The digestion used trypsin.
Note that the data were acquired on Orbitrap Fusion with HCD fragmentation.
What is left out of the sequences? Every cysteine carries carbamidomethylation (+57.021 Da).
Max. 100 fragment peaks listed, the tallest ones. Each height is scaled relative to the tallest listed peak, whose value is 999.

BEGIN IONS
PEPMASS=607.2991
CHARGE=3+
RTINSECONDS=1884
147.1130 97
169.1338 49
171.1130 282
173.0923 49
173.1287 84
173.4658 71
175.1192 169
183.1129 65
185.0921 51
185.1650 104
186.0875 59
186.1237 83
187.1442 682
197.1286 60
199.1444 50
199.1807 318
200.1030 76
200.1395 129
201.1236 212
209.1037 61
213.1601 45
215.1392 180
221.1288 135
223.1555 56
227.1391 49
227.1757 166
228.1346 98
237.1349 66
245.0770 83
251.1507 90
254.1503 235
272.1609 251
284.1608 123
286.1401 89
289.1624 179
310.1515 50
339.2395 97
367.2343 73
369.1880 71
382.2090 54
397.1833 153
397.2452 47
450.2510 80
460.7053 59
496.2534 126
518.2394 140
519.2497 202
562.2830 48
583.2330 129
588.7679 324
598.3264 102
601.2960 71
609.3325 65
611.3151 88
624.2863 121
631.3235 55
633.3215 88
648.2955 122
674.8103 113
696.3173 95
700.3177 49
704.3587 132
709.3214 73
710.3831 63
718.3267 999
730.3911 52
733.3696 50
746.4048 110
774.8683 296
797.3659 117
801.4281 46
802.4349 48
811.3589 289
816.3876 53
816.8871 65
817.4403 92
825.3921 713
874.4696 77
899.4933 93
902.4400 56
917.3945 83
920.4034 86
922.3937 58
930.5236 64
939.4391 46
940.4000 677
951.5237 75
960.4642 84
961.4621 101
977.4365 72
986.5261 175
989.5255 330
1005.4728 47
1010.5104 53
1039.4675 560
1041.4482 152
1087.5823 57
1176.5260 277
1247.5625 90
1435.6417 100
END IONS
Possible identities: not identified
Observed mass: 1818.875 Da